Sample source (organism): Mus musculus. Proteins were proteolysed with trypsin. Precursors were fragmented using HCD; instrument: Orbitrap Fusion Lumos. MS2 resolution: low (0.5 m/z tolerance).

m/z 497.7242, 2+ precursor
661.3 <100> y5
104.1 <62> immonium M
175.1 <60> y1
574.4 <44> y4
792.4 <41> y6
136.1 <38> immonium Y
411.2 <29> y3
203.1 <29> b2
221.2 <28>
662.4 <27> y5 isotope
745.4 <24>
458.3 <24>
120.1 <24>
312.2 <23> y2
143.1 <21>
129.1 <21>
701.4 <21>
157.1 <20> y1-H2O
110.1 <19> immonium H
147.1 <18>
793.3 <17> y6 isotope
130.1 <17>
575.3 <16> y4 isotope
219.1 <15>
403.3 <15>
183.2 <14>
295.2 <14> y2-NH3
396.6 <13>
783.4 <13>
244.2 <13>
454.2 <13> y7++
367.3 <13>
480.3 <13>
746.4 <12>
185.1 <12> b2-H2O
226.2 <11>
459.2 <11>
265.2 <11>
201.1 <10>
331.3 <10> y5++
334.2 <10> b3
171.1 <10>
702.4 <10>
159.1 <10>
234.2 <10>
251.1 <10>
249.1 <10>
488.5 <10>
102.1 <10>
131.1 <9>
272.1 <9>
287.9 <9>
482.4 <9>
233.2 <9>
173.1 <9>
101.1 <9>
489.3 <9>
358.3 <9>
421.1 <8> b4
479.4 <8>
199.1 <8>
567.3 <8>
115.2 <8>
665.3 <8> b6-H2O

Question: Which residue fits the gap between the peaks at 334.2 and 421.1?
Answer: Between the peaks lies a gap of 86.9, matching serine (S), for which the residue mass is 87.0.

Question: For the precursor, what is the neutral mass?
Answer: 993.434 Da, i.e. (m/z − 1.00728) × 2.

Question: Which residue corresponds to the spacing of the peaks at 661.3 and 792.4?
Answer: Difference 131.1, in line with methionine (M) (residue mass 131.0).

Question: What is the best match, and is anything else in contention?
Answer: SDMSYVHR
How sure: confident, 99%

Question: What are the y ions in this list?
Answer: y1, y2, y3, y4, y5, y6 and y7.

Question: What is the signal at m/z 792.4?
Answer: What appears at m/z 792.4 is y6, namely the last 6 residues (MSYVHR), charge 1+.

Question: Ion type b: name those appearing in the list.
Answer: b2, b3 and b4.